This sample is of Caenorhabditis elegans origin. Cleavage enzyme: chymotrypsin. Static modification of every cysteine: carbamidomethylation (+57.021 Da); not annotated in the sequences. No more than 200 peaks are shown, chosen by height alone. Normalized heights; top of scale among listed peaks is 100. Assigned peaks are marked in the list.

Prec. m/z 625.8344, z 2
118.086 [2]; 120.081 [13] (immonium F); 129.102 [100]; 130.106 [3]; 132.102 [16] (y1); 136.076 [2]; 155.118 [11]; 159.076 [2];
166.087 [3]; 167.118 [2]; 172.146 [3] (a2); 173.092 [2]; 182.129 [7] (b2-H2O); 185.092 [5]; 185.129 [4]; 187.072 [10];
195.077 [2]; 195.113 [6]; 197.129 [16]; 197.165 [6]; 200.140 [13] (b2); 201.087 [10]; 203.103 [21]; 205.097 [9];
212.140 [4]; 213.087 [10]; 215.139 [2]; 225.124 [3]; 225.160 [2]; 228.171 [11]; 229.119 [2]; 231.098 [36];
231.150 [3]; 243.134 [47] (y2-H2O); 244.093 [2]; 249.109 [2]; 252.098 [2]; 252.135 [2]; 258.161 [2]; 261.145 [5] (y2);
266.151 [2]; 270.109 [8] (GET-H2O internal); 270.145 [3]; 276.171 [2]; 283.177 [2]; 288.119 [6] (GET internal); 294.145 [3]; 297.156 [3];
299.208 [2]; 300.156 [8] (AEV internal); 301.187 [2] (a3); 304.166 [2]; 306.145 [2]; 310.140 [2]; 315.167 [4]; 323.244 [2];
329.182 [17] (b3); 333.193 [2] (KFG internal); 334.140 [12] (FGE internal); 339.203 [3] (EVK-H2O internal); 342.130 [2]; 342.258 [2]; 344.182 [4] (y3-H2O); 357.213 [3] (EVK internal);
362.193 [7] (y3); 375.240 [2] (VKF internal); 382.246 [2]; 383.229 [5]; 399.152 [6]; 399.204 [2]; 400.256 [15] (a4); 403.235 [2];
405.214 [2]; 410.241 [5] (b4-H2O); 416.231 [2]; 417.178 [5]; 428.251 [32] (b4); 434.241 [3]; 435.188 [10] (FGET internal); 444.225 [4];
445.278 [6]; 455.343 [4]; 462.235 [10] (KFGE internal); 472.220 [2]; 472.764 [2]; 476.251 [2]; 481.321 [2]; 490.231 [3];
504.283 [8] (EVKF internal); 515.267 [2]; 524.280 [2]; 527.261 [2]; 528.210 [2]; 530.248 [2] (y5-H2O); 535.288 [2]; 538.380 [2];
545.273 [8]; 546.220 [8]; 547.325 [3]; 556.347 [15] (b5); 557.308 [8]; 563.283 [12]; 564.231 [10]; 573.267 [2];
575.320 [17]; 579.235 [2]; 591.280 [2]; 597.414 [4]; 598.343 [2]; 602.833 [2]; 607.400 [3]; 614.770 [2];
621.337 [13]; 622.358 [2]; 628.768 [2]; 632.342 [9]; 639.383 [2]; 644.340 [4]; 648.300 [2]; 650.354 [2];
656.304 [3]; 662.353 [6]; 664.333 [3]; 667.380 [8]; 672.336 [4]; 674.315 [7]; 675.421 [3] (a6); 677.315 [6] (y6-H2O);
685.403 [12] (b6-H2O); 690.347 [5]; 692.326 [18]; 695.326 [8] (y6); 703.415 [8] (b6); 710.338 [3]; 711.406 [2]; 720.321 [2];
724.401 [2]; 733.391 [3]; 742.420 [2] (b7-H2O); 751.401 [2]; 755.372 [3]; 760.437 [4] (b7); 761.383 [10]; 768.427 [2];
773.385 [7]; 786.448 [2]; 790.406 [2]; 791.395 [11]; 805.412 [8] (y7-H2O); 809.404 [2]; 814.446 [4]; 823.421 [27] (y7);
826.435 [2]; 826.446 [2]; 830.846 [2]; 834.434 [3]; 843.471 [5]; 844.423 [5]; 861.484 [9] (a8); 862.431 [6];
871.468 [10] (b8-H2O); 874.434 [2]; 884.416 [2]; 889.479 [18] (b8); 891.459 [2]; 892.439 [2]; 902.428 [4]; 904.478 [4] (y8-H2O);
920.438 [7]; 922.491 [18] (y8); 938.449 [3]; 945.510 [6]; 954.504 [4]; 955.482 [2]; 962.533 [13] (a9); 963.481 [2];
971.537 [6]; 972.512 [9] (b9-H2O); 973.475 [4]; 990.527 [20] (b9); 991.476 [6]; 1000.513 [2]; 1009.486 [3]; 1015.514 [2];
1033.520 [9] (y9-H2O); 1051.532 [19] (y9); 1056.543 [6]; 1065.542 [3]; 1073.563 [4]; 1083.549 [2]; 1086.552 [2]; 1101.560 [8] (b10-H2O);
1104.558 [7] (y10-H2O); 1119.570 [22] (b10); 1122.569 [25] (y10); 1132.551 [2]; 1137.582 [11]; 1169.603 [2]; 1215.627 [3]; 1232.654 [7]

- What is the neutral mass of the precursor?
  From (m/z − 1.00728) × 2 we get 1249.654 Da.

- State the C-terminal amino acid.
  Leucine or isoleucine, symbol L/I.

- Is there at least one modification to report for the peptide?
  None to report.

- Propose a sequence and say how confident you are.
  KAEVKFGETEL
Posterior probability: 99%

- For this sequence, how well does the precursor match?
  The error is -0.9 ppm, given a calculated m/z of 625.8350.

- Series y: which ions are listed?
  y1, y2, y3, y6, y7, y8, y9 and y10.

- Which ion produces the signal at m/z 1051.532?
  m/z 1051.532 is y9: the last 9 residues (EVKFGETEL), charge 1+.

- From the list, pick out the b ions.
  b2, b3, b4, b5, b6, b7, b8, b9 and b10.